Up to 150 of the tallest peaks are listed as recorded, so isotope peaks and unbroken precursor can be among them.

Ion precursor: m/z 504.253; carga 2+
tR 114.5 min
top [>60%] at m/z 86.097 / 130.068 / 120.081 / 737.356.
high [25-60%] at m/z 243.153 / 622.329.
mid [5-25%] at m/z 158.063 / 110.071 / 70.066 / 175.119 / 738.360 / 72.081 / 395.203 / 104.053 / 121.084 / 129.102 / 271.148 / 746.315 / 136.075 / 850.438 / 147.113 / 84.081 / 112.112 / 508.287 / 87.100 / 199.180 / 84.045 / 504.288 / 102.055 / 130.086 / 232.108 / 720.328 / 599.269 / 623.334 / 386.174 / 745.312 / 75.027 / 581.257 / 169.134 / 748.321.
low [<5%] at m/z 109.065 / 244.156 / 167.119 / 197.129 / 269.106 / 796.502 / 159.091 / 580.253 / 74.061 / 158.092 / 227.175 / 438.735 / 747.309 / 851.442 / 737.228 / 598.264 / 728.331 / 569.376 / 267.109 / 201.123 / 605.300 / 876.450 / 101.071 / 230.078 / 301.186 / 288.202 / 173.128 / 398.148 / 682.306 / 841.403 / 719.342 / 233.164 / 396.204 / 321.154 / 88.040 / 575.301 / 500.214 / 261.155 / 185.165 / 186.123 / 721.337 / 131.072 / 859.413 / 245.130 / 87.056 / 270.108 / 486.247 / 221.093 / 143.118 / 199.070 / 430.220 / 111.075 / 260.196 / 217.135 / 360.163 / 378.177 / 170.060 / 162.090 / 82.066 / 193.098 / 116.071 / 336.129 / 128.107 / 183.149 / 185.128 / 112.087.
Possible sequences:
* [+26.0157]-MLDNLGYR: 90%
Modifications: an acetaldehyde adduct on the N-terminus
Theoretical neutral mass: 1006.4906 Da
Share of listed intensity explained: 57%
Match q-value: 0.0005
Ion assignments: 86.097 -> immonium L/I, 87.056 -> immonium N, 87.100 -> immonium L/I+i, 88.040 -> immonium D, 104.053 -> immonium M, 112.087 -> immonium R-17, 130.068 -> a1, 131.072 -> a1+i, 136.075 -> immonium Y, 158.063 -> b1, 158.092 -> y1-17, 175.119 -> y1, 193.098 -> int. GY-28, 221.093 -> int. GY, 230.078 -> int. DN, 243.153 -> a2, 244.156 -> a2+i, 271.148 -> b2, 321.154 -> y2-17, 378.177 -> y3-17, 386.174 -> b3, 395.203 -> y3, 396.204 -> y3+i, 500.214 -> b4, 508.287 -> y4, 605.300 -> y5-17, 622.329 -> y5, 623.334 -> y5+i, 719.342 -> y6-18, 720.328 -> y6-17, 721.337 -> y6-17+i, 737.356 -> y6, 738.360 -> y6+i, 850.438 -> y7, 851.442 -> y7+i

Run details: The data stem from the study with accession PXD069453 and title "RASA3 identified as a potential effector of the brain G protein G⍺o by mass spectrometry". The analysed material came from Mus musculus. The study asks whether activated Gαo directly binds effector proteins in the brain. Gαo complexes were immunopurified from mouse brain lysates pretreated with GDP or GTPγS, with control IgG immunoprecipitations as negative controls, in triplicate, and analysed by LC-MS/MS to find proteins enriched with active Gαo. Recorded for this sample: material: whole brain lysate immunoprecipitate; treatment: anti-Gαo IP, GDP; dose: 100 µM nucleotide; extract: gel plug in-gel tryptic digest. Proteolysis was carried out with trypsin. MS instrument: Q Exactive Plus.